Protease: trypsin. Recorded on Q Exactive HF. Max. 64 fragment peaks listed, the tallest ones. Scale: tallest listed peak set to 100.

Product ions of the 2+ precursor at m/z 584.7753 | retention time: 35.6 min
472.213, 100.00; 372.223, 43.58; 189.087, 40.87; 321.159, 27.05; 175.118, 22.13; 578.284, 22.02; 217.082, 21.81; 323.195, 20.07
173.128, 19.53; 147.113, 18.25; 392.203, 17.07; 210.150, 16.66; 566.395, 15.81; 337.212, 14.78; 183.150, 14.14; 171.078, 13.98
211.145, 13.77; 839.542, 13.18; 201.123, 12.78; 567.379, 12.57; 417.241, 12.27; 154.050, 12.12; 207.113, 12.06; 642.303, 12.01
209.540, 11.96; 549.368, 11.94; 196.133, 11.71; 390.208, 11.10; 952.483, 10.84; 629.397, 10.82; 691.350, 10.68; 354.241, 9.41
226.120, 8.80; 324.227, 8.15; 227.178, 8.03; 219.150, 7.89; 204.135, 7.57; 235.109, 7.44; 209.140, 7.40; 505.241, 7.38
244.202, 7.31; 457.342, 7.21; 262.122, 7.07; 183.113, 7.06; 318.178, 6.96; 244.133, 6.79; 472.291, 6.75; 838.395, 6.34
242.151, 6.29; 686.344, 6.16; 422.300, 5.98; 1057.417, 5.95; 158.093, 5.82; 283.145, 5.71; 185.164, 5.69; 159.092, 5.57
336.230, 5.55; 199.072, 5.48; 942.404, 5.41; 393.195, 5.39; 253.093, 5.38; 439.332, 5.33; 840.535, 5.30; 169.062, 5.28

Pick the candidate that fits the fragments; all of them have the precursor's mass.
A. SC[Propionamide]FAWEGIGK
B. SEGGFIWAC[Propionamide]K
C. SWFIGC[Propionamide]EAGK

B; SEGGFIWAC[Propionamide]K.

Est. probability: 0.90
Explained peaks: 189.087 (a2), 321.159 (y2), 578.284 (y4), 217.082 (b2), 147.113 (y1), 392.203 (y3), 952.483 (y8), 691.350 (y5), 159.092 (immonium W), 199.072 (b2-H2O)